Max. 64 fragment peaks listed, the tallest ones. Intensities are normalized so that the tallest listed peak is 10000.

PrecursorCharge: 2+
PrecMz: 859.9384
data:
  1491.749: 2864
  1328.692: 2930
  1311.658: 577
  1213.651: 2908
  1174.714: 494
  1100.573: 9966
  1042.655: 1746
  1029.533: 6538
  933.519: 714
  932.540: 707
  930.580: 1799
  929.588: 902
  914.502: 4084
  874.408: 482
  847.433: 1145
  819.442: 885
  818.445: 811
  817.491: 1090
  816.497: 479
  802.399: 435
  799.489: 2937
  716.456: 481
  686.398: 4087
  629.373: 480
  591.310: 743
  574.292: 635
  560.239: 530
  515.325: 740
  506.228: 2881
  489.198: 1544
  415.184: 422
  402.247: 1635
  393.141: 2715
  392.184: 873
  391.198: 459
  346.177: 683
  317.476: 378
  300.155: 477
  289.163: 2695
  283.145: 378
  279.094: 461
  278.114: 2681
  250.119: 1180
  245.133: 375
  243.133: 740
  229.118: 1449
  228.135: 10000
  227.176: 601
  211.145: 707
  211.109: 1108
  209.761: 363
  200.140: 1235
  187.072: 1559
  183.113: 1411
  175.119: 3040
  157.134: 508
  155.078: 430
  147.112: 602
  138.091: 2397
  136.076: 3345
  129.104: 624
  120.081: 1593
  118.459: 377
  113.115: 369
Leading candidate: INYDLAN(deam)DLGNLLNR (99%)
Molecular formula: C74H119N21O26 | Precursor error: -0.7 ppm | Intensity explained: 75% | Bonds covered: 13 of 14 | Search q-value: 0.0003 | Protein match: Methionine--tRNA ligase (metG, P37465) | Protein positions: 359-373 | Organism: Bacillus subtilis
Marked peaks:
228.135	b2
1100.573	y10
1029.533	y9
686.398	y6
914.502	y8
136.076	immonium Y
175.119	y1
799.489	y7
1328.692	y12
1213.651	y11
506.228	b4
1491.749	y13
393.141	internal NYD
289.163	y2
278.114	internal NY
402.247	y3
187.072	internal AN(deam)
489.198	b4-NH3
229.118	internal DL
200.140	a2
250.119	internal NY-CO
211.109	b2-NH3
392.184	internal YDL
515.325	y4
227.176	internal LL
1311.658	y12-NH3
629.373	y5
300.155	internal DLA
391.198	b3
415.184	internal DLAN(deam)

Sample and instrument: The sample was obtained from Bacillus subtilis subsp. subtilis str. 168. Sample details: strain: 168. The digest was prepared with trypsin. The data come from Q Exactive.